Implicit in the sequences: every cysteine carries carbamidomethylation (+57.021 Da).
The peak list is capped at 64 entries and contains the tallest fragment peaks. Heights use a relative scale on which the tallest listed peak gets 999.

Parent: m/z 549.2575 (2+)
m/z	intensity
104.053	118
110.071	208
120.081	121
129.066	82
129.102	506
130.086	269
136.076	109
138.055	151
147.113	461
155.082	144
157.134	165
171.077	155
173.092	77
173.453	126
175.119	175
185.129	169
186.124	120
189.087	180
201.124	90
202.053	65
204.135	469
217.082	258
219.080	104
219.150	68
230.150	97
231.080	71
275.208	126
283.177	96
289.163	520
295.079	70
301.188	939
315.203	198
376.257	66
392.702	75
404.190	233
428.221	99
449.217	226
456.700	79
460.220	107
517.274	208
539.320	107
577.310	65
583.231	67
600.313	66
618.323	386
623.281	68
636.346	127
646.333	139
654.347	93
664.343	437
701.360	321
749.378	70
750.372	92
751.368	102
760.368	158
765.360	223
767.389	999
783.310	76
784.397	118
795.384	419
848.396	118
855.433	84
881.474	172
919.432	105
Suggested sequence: AEHGEVCPAK (near certain)
Calculated monoisotopic mass: 1096.4971 Da
Mass error: +3.0 ppm
Bonds covered: 5 of 9
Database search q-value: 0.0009
From protein: Alkyl hydroperoxide reductase C (ahpC, D5RDF0)
Neutral mass: 1096.500 Da
Termini: one end was not made by the enzyme
Peak labels:
104.053	118	?
110.071	208	imm H
120.081	121	?
129.066	82	?
129.102	506	y1-H2O
130.086	269	y1-NH3
136.076	109	?
138.055	151	?
147.113	461	y1
155.082	144	?
157.134	165	?
171.077	155	?
173.092	77	a2
173.453	126	?
175.119	175	?
185.129	169	?
186.124	120	?
189.087	180	?
201.124	90	y2-NH3
202.053	65	?
204.135	469	?
217.082	258	?
219.080	104	?
219.150	68	?
230.150	97	?
231.080	71	?
275.208	126	?
283.177	96	?
289.163	520	?
295.079	70	?
301.188	939	?
315.203	198	y3
376.257	66	?
392.702	75	?
404.190	233	?
428.221	99	?
449.217	226	y8²⁺
456.700	79	?
460.220	107	?
517.274	208	?
539.320	107	?
577.310	65	?
583.231	67	?
600.313	66	?
618.323	386	?
623.281	68	b6
636.346	127	?
646.333	139	?
654.347	93	?
664.343	437	?
701.360	321	?
749.378	70	?
750.372	92	?
751.368	102	?
760.368	158	y7
765.360	223	?
767.389	999	?
783.310	76	b7
784.397	118	?
795.384	419	?
848.396	118	?
855.433	84	?
881.474	172	?
919.432	105	?

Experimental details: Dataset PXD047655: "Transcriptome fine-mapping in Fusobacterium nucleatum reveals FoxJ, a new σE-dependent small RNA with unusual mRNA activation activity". The sample was obtained from Fusobacterium nucleatum subsp. nucleatum ATCC 23726. Sample details: strain: ATCC 23726; material: cells; genome: NZ_CP028109.1. The sample was digested using trypsin. The instrument was Orbitrap Fusion, and the fragmentation method was HCD.